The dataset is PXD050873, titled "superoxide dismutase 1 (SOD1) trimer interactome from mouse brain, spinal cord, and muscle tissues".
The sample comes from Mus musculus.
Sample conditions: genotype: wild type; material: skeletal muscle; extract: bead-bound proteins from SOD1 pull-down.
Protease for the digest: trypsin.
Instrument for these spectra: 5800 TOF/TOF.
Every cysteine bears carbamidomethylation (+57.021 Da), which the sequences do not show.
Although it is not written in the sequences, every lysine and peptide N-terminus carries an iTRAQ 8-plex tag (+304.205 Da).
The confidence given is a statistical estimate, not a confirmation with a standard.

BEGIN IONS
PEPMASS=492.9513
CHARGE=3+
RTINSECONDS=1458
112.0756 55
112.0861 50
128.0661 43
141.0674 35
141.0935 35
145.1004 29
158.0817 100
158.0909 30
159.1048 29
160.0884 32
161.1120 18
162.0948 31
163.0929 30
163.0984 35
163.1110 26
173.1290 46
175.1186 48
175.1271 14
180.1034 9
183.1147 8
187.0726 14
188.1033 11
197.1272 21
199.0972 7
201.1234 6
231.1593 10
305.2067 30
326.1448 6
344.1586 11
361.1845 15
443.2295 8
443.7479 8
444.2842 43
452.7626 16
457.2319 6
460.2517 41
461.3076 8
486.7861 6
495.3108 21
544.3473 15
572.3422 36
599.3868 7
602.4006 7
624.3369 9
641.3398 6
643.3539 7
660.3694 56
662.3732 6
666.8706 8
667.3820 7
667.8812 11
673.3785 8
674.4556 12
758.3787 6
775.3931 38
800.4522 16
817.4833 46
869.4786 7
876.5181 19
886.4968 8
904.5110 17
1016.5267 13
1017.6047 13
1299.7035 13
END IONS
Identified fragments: 175.1186 y1 +R, 361.1845 y3 +GE, 460.2517 y4 +V, 660.3694 y6 +SI, 775.3931 y7 +D, 1016.5267 y9 +QL, 461.3076 b1 +R, 231.1593 b1 2+, 817.4833 b4 +QLD, 904.5110 b5 +S, 452.7626 b5 2+, 1017.6047 b6 +I, 158.0909 y1-NH3, 344.1586 y3-NH3, 443.2295 y4-NH3, 758.3787 y7-NH3, 572.3422 b2-NH3, 800.4522 b4-NH3, 886.4968 b5-H2O, 443.7479 b5-H2O 2+, 643.3539 b9-NH3 2+, 674.4556 a3, 876.5181 a5, 112.0861 imm. R-NH3
Assignment: RQLDSIVGER 0.99
PTMs: only the fixed ones
Calculated monoisotopic mass: 1475.8363 Da
Precursor error: -2.9 ppm
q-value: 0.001
Observed mass: 1475.832 Da
Residues whose order the peaks leave open: Q2-L3, G8-E9